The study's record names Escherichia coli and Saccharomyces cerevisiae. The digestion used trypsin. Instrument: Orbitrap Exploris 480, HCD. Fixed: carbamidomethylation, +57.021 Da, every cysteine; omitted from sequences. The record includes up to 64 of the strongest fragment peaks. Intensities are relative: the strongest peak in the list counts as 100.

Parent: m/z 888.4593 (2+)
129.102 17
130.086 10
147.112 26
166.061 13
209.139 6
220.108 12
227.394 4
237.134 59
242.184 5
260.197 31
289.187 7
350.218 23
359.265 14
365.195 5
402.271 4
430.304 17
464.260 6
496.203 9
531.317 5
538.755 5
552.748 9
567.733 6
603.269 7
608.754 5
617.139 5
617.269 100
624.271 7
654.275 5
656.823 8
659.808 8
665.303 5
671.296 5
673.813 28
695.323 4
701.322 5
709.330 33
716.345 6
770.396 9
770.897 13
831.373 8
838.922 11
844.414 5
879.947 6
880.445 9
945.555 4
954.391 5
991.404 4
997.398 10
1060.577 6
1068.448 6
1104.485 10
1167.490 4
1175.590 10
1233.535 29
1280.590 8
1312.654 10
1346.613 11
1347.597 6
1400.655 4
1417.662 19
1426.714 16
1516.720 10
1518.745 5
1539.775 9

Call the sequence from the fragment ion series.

Precursor m/z 888.4593, charge 2+, neutral mass 1774.904 Da.

y series read C-terminus first; origin at water plus a proton (19.018):
y1 147.112: +128.094 = K
y2 260.197: +113.085 = L/I
y3 359.265: +99.068 = V
y4 430.304: +71.039 = A
y? 945.555: +515.251 = a gap that this step does not resolve
y? 1060.577: +115.022 = D
y? 1175.590: +115.013 = D
y? 1312.654: +137.064 = H
y? 1426.714: +114.060 = N
From the final y ion to the whole peptide (MH+): 349.20 = a gap that this step does not resolve

b-ion series, N-terminus onward, starting at 1.007 (a proton):
b2 237.134: +236.127 = maybe H + V; order not shown
b3 350.218: +113.084 = L/I
b4 464.260: +114.042 = N
b6 716.345: +252.085 = maybe D + H; order not shown
b7 831.373: +115.028 = D
b8 991.404: +160.031 = C(+57.02)
b9 1104.485: +113.081 = L/I
b10 1233.535: +129.050 = E
b11 1346.613: +113.078 = L/I
b12 1417.662: +71.049 = A
b13 1516.720: +99.058 = V
Remaining mass between the last b ion and MH+ - H2O: 241.18 = maybe K + L/I; order not shown

Combined: {236.127}LNHDDCLELAVLK. These steps give only the mass of each gap. Mass does not tell L from I, so L stands for either.

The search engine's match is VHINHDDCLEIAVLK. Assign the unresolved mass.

236.127: VH, 236.127 by calculation
The whole peptide comes to 1774.904 Da, against 1774.904 measured.

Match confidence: 0.99
Assignments: 129.102: y1-H2O, 130.086: y1-NH3, 147.112: y1, 209.139: a2, 237.134: b2, 242.184: y2-H2O, 260.197: y2, 350.218: b3, 359.265: y3, 365.195: int(HIN), 430.304: y4, 464.260: b4, 496.203: b8^2+, 552.748: b9^2+, 608.754: b10-NH3^2+, 617.269: b10^2+, 656.823: y11^2+, 665.303: b11-NH3^2+, 673.813: b11^2+, 709.330: b12^2+, 716.345: b6, 770.396: y13^2+, 770.897: y13^2+ 13C, 831.373: b7, 838.922: y14^2+, 879.947: precursor-NH3^2+, 880.445: precursor-NH3^2+ 13C, 945.555: y8, 991.404: b8, 1060.577: y9, 1104.485: b9, 1175.590: y10, 1233.535: b10, 1312.654: y11, 1346.613: b11, 1417.662: b12, 1426.714: y12, 1516.720: b13, 1539.775: y13